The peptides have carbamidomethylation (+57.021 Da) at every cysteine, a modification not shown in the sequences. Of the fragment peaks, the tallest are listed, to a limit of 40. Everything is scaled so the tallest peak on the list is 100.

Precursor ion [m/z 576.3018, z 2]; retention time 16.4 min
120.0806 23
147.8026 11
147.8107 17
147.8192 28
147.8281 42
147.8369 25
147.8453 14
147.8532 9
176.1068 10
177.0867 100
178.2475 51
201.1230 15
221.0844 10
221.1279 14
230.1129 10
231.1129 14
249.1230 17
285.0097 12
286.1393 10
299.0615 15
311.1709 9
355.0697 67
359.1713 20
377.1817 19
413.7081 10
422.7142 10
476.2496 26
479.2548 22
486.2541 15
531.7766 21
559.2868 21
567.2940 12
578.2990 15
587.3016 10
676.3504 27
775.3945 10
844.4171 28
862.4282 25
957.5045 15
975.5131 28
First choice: FTQVTPTSLSA
Probability: 0.99
Mods: none | Molecular formula: C51H82N12O18 | Calculated monoisotopic mass: 1150.5870 Da | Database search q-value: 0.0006 | Source protein: Fibronectin (FN1, P02751) | Species: Homo sapiens | Residues whose order the peaks leave open: F1-T2, T5-T7, S10-A11
Assigned peaks: {"177.09": "y2", "844.42": "b8-H2O", "975.51": "b9", "676.35": "y7", "476.25": "b4", "862.43": "b8", "120.08": "immonium F", "559.29": "b5-H2O", "359.17": "b3-H2O", "377.18": "b3", "249.12": "b2", "201.12": "internal VT", "957.50": "b9-H2O", "486.25": "internal PTSLS", "231.11": "b2-H2O", "221.13": "a2", "567.29": "precursor-H2O²⁺", "775.39": "b7", "286.14": "internal PTS", "230.11": "internal TQ"}

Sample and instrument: Derived from Homo sapiens. The sample: material: blood plasma IgG; clinical group: healthy control. Protein cleavage by trypsin. Instrument: Orbitrap Fusion Lumos (fragmentation by HCD).